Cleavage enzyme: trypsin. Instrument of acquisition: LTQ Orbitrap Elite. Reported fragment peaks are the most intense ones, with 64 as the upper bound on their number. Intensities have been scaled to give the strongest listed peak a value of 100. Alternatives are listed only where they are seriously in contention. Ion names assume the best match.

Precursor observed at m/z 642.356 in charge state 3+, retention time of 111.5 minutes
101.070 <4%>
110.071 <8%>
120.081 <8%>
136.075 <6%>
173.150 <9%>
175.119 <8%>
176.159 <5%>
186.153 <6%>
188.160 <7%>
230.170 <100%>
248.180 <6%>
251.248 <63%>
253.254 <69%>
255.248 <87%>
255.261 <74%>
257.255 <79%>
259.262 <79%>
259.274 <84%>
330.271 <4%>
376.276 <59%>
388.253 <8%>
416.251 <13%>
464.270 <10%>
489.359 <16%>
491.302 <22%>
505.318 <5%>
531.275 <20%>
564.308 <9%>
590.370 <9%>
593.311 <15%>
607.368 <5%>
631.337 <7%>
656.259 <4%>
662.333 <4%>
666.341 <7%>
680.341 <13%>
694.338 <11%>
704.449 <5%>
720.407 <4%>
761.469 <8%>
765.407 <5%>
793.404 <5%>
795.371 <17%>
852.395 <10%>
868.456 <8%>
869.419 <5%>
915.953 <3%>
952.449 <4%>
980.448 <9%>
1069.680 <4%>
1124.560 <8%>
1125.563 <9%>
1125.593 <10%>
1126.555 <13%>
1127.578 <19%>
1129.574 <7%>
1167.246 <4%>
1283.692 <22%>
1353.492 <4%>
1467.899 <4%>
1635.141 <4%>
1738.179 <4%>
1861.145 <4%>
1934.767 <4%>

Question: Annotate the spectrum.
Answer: 101.07 (Q immonium); 120.08 (F immonium); 230.17 (tag ion); 376.28 (y(1)); 464.27 (b(2)); 489.36 (y(2)); 593.31 (b(3)); 662.33 (b(4)-H2O); 680.34 (b(4)); 704.45 (y(4)); 761.47 (y(5)); 795.37 (b(5)); 852.40 (b(6)); 952.45 (a(7)); 980.45 (b(7))

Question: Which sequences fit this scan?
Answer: [+229.1629]-SFESDGQALGSQIK[+229.1629]
Estimated probability: 90%
Competing matches: none found

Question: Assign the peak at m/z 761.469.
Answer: The peak at m/z 761.469 belongs to y(5), i.e. the last 5 residues (GSQIK), charge 1+.

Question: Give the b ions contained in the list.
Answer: b2, b3, b4, b5, b6 and b7.